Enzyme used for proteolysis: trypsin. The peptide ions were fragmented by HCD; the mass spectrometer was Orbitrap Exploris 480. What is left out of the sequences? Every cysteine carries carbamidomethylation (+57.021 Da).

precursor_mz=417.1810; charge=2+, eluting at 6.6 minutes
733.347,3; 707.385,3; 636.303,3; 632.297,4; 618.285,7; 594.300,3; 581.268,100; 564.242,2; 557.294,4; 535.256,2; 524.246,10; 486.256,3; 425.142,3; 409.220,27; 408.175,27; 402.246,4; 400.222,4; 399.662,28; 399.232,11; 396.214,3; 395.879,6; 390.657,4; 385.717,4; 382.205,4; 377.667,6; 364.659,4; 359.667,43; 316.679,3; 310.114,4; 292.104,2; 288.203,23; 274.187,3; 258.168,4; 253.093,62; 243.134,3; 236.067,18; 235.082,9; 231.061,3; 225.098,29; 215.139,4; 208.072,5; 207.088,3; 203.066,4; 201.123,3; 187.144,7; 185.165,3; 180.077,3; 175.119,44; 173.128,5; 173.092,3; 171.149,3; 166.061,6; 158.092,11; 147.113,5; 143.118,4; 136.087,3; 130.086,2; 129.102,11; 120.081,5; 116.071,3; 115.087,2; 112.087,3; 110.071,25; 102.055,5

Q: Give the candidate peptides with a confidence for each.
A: DHGDSFR
Match confidence: secure

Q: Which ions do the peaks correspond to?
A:
110.071	immonium H
112.087	immonium R-NH3
120.081	immonium F
158.092	y1-NH3
175.119	y1
203.066	int(DS)
225.098	a2
235.082	b2-H2O
253.093	b2
292.104	b3-H2O
310.114	b3
359.667	y6++
408.175	prec-H2O++
409.220	y3
425.142	b4
524.246	y4
564.242	y5-NH3
581.268	y5

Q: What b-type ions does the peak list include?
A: b2, b3 and b4.